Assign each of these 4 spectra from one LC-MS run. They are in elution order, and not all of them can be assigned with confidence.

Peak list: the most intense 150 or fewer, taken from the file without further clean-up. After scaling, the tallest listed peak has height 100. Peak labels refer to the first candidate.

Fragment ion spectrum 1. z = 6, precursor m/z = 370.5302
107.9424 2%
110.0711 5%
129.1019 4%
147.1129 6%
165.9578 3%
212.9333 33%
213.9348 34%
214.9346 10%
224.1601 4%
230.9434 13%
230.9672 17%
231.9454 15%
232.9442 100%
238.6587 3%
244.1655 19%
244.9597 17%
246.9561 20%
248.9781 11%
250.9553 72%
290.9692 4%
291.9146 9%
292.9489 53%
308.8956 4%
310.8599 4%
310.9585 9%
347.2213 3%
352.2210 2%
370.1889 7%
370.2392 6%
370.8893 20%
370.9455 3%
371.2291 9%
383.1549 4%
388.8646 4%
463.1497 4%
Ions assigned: none
Top hit: none found

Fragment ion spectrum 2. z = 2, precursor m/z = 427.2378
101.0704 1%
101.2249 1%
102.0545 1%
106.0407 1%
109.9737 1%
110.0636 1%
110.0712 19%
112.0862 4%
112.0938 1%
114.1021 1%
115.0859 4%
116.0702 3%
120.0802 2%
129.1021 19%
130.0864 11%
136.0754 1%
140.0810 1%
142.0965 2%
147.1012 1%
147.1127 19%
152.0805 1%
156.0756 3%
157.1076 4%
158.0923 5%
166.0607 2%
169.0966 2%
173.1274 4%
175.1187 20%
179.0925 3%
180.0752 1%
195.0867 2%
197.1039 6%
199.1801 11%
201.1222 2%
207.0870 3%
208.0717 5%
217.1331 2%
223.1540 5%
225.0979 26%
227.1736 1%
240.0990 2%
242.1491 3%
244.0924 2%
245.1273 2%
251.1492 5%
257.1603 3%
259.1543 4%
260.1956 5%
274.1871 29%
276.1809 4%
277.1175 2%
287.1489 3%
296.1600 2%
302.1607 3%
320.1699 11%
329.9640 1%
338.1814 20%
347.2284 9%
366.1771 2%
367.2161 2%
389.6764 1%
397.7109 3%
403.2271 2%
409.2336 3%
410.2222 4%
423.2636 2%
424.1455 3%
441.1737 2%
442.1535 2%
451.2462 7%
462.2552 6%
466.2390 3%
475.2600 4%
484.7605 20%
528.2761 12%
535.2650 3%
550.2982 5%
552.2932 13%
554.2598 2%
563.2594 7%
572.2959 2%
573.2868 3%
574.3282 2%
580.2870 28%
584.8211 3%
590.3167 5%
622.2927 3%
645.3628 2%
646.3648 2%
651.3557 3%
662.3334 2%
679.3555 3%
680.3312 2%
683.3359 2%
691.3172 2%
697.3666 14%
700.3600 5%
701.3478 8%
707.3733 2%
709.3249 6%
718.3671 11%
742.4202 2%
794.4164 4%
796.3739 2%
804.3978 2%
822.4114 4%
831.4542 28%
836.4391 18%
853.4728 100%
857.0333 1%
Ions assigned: none
Top hit: unknown

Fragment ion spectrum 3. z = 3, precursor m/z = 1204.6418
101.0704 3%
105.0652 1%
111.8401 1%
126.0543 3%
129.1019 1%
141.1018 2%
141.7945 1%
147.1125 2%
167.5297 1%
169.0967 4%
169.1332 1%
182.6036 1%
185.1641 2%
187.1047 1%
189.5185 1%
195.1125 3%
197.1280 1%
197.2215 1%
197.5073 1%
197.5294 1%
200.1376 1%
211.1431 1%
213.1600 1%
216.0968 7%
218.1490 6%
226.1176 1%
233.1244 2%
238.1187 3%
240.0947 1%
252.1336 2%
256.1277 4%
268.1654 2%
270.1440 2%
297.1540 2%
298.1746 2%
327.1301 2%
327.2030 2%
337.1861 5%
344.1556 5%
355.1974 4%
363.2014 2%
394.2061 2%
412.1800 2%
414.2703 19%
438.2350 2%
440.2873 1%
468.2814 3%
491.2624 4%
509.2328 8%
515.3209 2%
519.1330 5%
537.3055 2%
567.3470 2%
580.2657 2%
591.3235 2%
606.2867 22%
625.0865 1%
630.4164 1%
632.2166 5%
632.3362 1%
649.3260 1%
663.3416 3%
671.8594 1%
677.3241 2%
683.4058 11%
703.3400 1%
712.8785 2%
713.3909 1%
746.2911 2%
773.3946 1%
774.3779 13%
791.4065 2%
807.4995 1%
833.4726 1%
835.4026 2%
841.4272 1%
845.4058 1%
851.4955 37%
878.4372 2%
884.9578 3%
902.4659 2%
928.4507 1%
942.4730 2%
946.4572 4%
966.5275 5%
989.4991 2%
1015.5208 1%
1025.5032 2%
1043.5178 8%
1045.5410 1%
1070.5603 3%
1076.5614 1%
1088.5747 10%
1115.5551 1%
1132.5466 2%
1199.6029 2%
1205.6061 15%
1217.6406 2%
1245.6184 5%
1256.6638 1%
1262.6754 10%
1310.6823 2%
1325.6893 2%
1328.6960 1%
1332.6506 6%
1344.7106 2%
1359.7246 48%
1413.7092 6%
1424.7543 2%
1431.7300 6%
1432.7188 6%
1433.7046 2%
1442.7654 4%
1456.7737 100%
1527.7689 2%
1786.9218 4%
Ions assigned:
- 147.1125: y(1) +K
- 218.1490: y(2) +A
- 414.2703: y(4) +PV
- 515.3209: y(5) +T
- 683.4058: y(7) +PA
- 851.4955: y(9) +PA
- 966.5275: y(10) +D
- 1262.6754: y(13) +PAQ
- 1359.7246: y(14) +P
- 1456.7737: y(15) +P
- 216.0968: b(2) +SQ
- 344.1556: b(3) +Q
- 1132.5466: b(11)
- 1245.6184: b(12) +L
- 1332.6506: b(13) +S
- 1431.7300: b(14) +V
- 129.1019: y(1)-H2O
- 200.1376: y(2)-H2O
- 1076.5614: y(11)-H2O
- 671.8594: y(14)-NH3 2+
- 327.1301: b(3)-NH3
- 1413.7092: b(14)-H2O
- 791.4065: b(16)-H2O 2+
- 835.4026: b(17)-NH3 2+
- 141.1018: internal PA-CO
- 169.0967: internal PA
- 169.1332: internal VP-CO
- 185.1641: internal VI-CO
- 195.1125: internal PP
- 197.1280: internal VP
- 211.1431: internal PL
- 213.1600: internal VI
- 226.1176: internal QP
- 238.1187: internal PAS-H2O
- 252.1336: internal PAT-H2O
- 256.1277: internal PAS
- 268.1654: internal VPA
- 270.1440: internal PAT
- 297.1540: internal PAQ
- 298.1746: internal PLS
- 337.1861: internal PAPA
- 355.1974: internal SVPA
- 363.2014: internal APPP
- 394.2061: internal PPAQ
- 412.1800: internal PAQD
- 438.2350: internal PAPAT
- 468.2814: internal PASVI
- 491.2624: internal PPPAQ
- 509.2328: internal PPAQD
- 537.3055: internal PATPVA
- 567.3470: internal PASVIV
- 606.2867: internal PPPAQD
- 101.0704: imm Q
Top hit: SQQPLSAEGPHLSVPASVIVSAPPPAQDPAPATPVAK - 90%
Monoisotopic mass: 3610.8995 Da
Precursor error: +1.1 ppm

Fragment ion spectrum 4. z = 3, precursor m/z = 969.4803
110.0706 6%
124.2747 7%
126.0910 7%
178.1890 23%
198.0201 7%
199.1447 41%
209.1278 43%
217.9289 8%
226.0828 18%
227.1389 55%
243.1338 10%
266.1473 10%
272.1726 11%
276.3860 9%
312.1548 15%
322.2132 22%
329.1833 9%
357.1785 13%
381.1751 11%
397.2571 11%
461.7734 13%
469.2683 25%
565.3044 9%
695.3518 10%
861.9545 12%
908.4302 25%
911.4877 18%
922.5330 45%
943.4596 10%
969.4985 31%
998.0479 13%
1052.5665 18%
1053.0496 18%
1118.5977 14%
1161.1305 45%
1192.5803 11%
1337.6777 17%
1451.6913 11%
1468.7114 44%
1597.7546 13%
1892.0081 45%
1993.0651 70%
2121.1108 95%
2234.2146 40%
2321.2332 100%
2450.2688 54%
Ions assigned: none
Top hit: unknown

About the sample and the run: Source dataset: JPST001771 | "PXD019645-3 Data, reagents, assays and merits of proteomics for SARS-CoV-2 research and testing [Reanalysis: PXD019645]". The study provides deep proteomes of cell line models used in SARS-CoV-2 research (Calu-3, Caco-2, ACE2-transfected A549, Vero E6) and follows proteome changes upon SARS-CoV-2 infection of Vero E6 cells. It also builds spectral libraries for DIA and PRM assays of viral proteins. Sample conditions: material: cells. Digestion protease: trypsin. Recorded on Orbitrap Fusion Lumos.